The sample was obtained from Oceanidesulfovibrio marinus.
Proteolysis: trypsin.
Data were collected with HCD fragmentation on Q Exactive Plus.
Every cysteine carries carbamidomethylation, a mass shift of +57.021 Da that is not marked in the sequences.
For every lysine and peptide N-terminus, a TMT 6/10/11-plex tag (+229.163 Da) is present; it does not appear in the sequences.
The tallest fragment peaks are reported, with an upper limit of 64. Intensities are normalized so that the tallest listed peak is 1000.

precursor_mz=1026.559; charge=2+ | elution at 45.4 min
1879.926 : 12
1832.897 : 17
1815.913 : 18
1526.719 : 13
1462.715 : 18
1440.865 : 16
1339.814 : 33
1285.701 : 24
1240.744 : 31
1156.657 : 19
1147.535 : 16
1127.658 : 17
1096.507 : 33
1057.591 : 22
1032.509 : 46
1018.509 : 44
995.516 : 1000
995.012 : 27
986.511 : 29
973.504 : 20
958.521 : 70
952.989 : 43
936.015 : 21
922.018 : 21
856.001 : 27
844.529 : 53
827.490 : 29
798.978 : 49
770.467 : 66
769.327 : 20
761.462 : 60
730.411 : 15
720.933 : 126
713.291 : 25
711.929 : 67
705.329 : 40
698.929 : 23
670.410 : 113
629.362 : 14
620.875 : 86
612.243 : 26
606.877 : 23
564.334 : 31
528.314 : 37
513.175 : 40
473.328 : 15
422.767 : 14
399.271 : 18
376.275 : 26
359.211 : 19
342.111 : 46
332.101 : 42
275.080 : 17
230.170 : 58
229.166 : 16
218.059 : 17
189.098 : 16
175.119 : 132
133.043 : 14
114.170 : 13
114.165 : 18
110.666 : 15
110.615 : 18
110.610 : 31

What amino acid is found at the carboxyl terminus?
Y, tyrosine.

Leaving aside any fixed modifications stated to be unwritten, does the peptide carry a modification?
No modification to report.

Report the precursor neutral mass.
The neutral mass is 2051.103 Da, from (m/z − 1.00728) × 2.

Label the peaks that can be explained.
y2 +CY at 342.111, y5 +GGG at 513.175, y6 +V at 612.243, y7 +T at 713.291, b1 +E at 359.211, b3 +QK at 844.529, b5 +PW at 1127.658, b6 +L at 1240.744, b7 +V at 1339.814, b7^2 at 670.410, b8 +T at 1440.865, b8^2 at 720.933, b9^2 +V at 770.467, b10^2 +G at 798.978, b11^2 +G at 827.490, b12^2 +G at 856.001, b13^2 +C at 936.015, b8-18^2 at 711.929, b9-18^2 at 761.462, int. GGC at 275.080, int. GGGC at 332.101, immonium C(cam) at 133.043, tag ion at 230.170

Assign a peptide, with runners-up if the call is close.
  EQKPWLVTVGGGCY (confident, 99%)